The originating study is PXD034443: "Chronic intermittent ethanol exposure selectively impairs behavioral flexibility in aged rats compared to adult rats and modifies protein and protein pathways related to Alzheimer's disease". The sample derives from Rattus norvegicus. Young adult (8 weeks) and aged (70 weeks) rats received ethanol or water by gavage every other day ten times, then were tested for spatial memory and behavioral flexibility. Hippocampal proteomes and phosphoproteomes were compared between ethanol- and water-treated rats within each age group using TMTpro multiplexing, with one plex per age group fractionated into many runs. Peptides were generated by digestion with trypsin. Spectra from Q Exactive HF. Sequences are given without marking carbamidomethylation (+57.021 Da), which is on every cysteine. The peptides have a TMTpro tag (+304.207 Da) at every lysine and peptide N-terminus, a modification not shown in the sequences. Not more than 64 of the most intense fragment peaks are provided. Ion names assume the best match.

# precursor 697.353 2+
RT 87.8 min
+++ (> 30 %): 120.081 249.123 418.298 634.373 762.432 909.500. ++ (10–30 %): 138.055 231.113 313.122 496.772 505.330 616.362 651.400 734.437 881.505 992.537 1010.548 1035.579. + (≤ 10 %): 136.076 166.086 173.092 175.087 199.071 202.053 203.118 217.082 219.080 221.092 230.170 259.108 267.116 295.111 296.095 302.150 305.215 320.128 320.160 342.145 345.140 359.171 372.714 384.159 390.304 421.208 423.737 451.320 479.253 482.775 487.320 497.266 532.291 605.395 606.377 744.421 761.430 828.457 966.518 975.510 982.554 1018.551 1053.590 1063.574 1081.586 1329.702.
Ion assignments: 166.086 y_1, 313.122 y_2, 384.159 y_3, 418.298 b_1, 505.330 b_2, 634.373 b_3, 762.432 b_4, 909.500 b_5, 1010.548 b_6, 1081.586 b_7, 249.123 y_2-CH4SO, 295.111 y_2-H2O, 320.160 y_3-CH4SO, 421.208 y_4-CH4SO, 487.320 b_2-H2O, 616.362 b_3-H2O, 744.421 b_4-H2O, 992.537 b_6-H2O, 1063.574 b_7-H2O, 390.304 a_1, 606.377 a_3, 734.437 a_4, 881.505 a_5, 982.554 a_6, 1053.590 a_7, 173.092 int(TA), 199.071 int(SE-H2O), 217.082 int(SE), 219.080 int(AM(+15.99)), 320.128 int(TAM(+15.99)), 345.140 int(SEQ), 120.081 immonium F, 305.215 cleaved tag
Call: ISEQFTAM(+15.99)F
Certainty: very high
Also possible: nothing close
Modified residues: oxidation on M8; Formula: C57[13C]7H97N11[15N]2O19S; Calculated monoisotopic mass: 1392.6920 Da; Matched intensity: 75%; Cleavages seen: 8 of 8; Observed mass: 1392.691 Da; Peptide ends: one end was not made by the enzyme; Residues whose order the peaks leave open: none